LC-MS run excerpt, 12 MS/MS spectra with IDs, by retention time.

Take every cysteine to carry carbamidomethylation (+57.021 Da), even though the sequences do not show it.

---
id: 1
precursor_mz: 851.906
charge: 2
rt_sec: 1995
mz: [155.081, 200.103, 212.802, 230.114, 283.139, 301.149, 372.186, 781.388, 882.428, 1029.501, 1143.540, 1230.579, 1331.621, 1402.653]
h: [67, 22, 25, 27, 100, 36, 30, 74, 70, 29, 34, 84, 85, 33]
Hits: {"ATQATSNFTFNNSTAK": "very likely"}
Mods: none
Cleavages seen: 7 of 15
Ion assignments: b2-H2O (155.081), int QA (200.103), int TQ (230.114), b3-H2O (283.139), b3 (301.149), b4 (372.186), y7 (781.388), y8 (882.428), y9 (1029.501), y10 (1143.540), y11 (1230.579), y12 (1331.621), y13 (1402.653)

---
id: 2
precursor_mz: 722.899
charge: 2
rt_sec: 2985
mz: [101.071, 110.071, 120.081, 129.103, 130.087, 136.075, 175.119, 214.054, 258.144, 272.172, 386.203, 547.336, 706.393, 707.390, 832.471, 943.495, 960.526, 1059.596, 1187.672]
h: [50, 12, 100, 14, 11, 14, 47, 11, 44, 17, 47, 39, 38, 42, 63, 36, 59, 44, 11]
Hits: {"SGIQVQGLDKFPR": "near certain"}
Mods: none
Cleavages seen: 7 of 12
Ion assignments: immonium Q (101.071), immonium F (120.081), y1 (175.119), b3 (258.144), y2 (272.172), b4 (386.203), y4 (547.336), y7 (832.471), y8-NH3 (943.495), y8 (960.526), y9 (1059.596)

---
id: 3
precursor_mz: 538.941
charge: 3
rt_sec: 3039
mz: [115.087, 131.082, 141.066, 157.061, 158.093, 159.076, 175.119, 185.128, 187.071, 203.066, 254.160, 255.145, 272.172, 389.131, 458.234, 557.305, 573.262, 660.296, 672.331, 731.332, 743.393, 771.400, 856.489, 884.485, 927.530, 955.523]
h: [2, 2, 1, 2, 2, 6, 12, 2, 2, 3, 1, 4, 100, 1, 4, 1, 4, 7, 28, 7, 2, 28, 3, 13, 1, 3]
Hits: {"DATRLDVLASDADPR": "near certain"}
Mods: none
Cleavages seen: 10 of 14
Ion assignments: y1-NH3 (158.093), a2 (159.076), y1 (175.119), int LA (185.128), b2 (187.071), int SD (203.066), y2-H2O (254.160), y2-NH3 (255.145), y2 (272.172), int SDAD (389.131), y4 (458.234), b5 (557.305), y5 (573.262), y6 (660.296), b6 (672.331), y7 (731.332), b7 (771.400), a8 (856.489), b8 (884.485), a9 (927.530), b9 (955.523)

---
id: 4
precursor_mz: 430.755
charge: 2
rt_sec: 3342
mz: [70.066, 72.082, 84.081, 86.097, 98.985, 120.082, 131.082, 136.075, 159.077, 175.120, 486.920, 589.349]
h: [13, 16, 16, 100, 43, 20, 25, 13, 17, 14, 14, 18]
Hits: {"SALAMVLR": "very likely"}
Mods: none
Cleavages seen: 3 of 7
Ion assignments: immonium V (72.082), immonium L/I (86.097), a2 (131.082), b2 (159.077), y1 (175.120), y5 (589.349)

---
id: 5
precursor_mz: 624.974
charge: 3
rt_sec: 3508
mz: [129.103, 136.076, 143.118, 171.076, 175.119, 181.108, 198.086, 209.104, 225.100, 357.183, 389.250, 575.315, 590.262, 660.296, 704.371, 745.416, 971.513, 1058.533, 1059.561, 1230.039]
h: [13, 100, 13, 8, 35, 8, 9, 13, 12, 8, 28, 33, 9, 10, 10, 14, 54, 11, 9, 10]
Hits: {"QSYLDAHSPEGLADTLR": "very likely"}
Mods: none
Cleavages seen: 6 of 16
Ion assignments: immonium Y (136.076), y1 (175.119), int AH-CO (181.108), b2-H2O (198.086), int AH (209.104), int HS (225.100), y3 (389.250), y5 (575.315), b6-H2O (660.296), y7 (745.416), y9 (971.513), y10 (1058.533)

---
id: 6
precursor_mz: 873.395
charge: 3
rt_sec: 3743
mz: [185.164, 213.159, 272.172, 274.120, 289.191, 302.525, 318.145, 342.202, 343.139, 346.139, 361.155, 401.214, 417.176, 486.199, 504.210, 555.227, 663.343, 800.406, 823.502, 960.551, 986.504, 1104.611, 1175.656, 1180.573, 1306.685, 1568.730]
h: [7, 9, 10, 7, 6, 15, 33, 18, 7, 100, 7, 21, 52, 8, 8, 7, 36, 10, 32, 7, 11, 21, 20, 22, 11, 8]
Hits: {"[Gln->pyro-Glu]-QAYASSWCLSSDVGHSVHPNYAAK": "very likely"}
Mods: cyclisation to pyroglutamate on the N-terminus
Cleavages seen: 9 of 23
Ion assignments: int SW (274.120), y3 (289.191), a3 (318.145), b3 (346.139), int CLS (361.155), b4 (417.176), b5-H2O (486.199), b5 (504.210), y6 (663.343), y7 (800.406), y9 (986.504), y11 (1180.573), y15 (1568.730)

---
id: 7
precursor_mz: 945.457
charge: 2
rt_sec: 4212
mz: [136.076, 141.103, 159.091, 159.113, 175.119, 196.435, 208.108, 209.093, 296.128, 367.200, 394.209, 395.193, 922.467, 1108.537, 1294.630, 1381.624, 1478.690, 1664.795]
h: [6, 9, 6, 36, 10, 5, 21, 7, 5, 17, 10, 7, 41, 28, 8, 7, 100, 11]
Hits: {"QPSVPSWGEPYSSIAER": "very likely"}
Mods: none
Cleavages seen: 7 of 16
Ion assignments: immonium Y (136.076), immonium W (159.091), y1 (175.119), b2-H2O (208.108), b2-NH3 (209.093), b3-NH3 (296.128), b4-H2O (394.209), b4-NH3 (395.193), y8 (922.467), y10 (1108.537), y11 (1294.630), y12 (1381.624), y13 (1478.690), y15 (1664.795)

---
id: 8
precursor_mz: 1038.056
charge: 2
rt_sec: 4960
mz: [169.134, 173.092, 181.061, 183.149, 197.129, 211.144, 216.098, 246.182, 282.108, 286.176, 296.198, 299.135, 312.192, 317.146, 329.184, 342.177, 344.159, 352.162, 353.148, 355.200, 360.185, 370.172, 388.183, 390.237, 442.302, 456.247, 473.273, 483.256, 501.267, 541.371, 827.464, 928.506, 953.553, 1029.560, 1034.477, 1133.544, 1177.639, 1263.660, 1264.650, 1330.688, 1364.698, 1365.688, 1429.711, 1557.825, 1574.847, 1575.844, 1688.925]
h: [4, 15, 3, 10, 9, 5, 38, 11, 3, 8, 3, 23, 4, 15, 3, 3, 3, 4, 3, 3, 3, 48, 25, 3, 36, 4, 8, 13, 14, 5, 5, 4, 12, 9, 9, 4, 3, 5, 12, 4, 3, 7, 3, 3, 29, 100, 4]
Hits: {"SQTALPLTSFTTGNDVPVVK": "near certain"}
Mods: none
Cleavages seen: 12 of 19
Ion assignments: int VP-CO (169.134), int TA (173.092), int LP-CO (183.149), int VP (197.129), int LP (211.144), b2 (216.098), y2 (246.182), int TAL (286.176), int VPV (296.198), b3-H2O (299.135), int PLT (312.192), b3 (317.146), a4 (360.185), b4-H2O (370.172), b4 (388.183), y4 (442.302), a5 (473.273), b5-H2O (483.256), b5 (501.267), y5 (541.371), y8 (827.464), y9 (928.506), y10 (1029.560), y12 (1263.660), y13 (1364.698), y15-NH3 (1557.825), y15 (1574.847)

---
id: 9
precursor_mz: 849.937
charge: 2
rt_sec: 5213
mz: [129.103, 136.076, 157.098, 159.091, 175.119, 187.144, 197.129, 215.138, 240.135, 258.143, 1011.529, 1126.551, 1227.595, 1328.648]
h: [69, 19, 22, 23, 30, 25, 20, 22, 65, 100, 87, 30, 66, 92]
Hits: {"GVTLTTDGVEFLGYAR": "very likely"}
Mods: none
Cleavages seen: 7 of 15
Ion assignments: a2 (129.103), immonium Y (136.076), b2 (157.098), y1 (175.119), int TL-CO (187.144), int TL-H2O (197.129), int TL (215.138), b3-H2O (240.135), b3 (258.143), y9 (1011.529), y10 (1126.551), y11 (1227.595), y12 (1328.648)

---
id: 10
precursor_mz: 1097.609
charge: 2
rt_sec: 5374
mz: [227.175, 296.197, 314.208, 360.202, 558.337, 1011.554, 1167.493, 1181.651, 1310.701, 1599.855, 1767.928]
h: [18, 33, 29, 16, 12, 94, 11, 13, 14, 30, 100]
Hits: {"LISLPASTTEGLPENLVVANR": "very likely"}
Mods: none
Cleavages seen: 9 of 20
Ion assignments: b2 (227.175), b3-H2O (296.197), b3 (314.208), y3 (360.202), y5 (558.337), y9 (1011.554), y11 (1181.651), y12 (1310.701), y15 (1599.855), y17 (1767.928)

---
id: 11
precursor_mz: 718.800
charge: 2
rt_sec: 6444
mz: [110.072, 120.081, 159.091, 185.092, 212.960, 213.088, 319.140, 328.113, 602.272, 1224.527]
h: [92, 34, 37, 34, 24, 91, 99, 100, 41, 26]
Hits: {"DPDWSSFPWHY": "very likely"}
Mods: none
Cleavages seen: 4 of 10
Ion assignments: immonium H (110.072), immonium F (120.081), immonium W (159.091), a2 (185.092), b2 (213.088), y2 (319.140), b3 (328.113), y4 (602.272), y9 (1224.527)

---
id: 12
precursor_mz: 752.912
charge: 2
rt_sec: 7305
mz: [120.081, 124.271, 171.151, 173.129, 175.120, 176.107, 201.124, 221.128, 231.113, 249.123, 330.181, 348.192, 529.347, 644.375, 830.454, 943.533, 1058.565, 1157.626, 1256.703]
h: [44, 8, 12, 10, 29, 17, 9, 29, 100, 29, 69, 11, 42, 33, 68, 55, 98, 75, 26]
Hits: {"FTVVDLWDAAVIR": "near certain"}
Mods: none
Cleavages seen: 8 of 12
Ion assignments: immonium F (120.081), int TV-CO (173.129), y1 (175.120), int TV (201.124), a2 (221.128), b2-H2O (231.113), b2 (249.123), b3-H2O (330.181), b3 (348.192), y5 (529.347), y6 (644.375), y7 (830.454), y8 (943.533), y9 (1058.565), y10 (1157.626), y11 (1256.703)

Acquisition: The material is from Microbacterium sp. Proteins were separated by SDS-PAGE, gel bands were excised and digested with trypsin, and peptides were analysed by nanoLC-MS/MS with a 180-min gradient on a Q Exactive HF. The sample: strain: HG3. Protein cleavage by trypsin. The experiment used Q Exactive HF as its mass spectrometer.